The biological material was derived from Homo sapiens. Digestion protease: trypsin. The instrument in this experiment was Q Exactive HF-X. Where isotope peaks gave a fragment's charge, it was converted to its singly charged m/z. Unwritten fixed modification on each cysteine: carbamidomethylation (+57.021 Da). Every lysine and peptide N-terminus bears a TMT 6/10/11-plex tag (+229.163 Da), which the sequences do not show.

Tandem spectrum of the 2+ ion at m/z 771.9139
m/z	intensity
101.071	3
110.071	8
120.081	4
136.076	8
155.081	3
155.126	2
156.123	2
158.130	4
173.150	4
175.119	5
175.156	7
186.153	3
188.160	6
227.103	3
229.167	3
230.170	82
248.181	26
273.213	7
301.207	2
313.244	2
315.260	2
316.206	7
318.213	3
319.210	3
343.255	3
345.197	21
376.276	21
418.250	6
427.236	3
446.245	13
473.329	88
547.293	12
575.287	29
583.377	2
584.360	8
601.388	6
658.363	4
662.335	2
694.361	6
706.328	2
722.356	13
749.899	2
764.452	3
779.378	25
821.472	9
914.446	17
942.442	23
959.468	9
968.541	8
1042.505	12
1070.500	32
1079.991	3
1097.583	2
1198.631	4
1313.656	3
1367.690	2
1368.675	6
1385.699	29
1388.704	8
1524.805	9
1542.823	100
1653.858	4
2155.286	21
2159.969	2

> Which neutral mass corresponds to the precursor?
Neutral mass: 1541.813 Da; formula: (m/z − 1.00728) × 2.

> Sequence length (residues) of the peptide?
9 residues long.

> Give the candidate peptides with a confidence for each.
DTEFGYQPK - 99%

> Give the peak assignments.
[(101.071, "imm(Q)"), (120.081, "imm(F)"), (136.076, "imm(Y)"), (230.170, "tag ion"), (345.197, "b_1"), (376.276, "y_1"), (418.250, "a_2"), (446.245, "b_2"), (473.329, "y_2"), (547.293, "a_3"), (575.287, "b_3"), (583.377, "y_3-H2O"), (584.360, "y_3-NH3"), (601.388, "y_3"), (694.361, "a_4"), (722.356, "b_4"), (764.452, "y_4"), (779.378, "b_5"), (821.472, "y_5"), (914.446, "a_6"), (942.442, "b_6"), (968.541, "y_6"), (1042.505, "a_7"), (1070.500, "b_7"), (1097.583, "y_7"), (1198.631, "y_8"), (1542.823, "p")]

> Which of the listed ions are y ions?
y1, y2, y3, y4, y5, y6, y7 and y8.

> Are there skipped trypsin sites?
None.